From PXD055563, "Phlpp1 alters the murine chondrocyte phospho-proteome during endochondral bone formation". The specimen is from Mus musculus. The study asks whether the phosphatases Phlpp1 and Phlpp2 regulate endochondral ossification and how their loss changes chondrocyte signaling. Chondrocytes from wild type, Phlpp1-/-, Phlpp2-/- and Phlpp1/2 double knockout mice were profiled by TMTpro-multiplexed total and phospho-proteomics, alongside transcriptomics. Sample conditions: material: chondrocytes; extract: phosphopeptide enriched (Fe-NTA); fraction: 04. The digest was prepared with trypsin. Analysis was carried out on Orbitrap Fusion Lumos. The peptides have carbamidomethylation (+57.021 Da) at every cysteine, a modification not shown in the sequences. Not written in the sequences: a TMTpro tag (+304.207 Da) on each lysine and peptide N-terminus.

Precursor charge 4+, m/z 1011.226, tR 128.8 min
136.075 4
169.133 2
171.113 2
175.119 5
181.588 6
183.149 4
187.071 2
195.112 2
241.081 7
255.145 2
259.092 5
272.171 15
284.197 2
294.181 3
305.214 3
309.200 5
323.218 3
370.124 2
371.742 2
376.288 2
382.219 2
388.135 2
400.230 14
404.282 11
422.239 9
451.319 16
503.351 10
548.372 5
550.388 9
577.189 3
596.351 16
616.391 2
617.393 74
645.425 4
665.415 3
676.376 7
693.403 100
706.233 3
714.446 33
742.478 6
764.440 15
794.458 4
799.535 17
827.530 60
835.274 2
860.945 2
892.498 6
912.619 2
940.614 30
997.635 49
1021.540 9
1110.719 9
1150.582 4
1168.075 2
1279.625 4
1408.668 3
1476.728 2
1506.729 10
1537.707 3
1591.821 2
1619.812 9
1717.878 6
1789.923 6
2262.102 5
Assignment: VVNPLIGLLGEYGGDS(ph)DYEEEEEEEQAPPVQPR
ID confidence: toss-up, 50%
Other possibilities: VVNPLIGLLGEYGGDSDY(ph)EEEEEEEQAPPVQPR - long shot, 25%; VVNPLIGLLGEY(ph)GGDSDYEEEEEEEQAPPVQPR - long shot, 25%
The doubt is over which residue is modified.
Protein match: RNA binding motif protein 6 (Rbm6, S4R1W5) | Protein positions: 894-926 | Observed mass: 4040.875 Da
Ion assignments, assuming the first:
693.403: y6
617.393: b3
827.530: b5
997.635: b7
714.446: b4
940.614: b6
799.535: a5
596.351: y5
272.171: y2
764.440: y7
400.230: y3
404.282: b1
503.351: b2
1021.540: y9
1110.719: b8
422.239: int PPVQ
676.376: y6-NH3
241.081: int EE-H2O
892.498: y8
175.119: y1
259.092: int EE
1279.625: y11
1150.582: y10
136.075: Y immonium
1537.707: y13
294.181: int PPV
305.214: cleaved tag
1408.668: y12
171.113: int IG
255.145: y2-NH3
376.288: a1
382.219: y3-H2O
370.124: int EEE-H2O
388.135: int EEE
912.619: a6
195.112: int PP
284.197: int LIG
187.071: int GE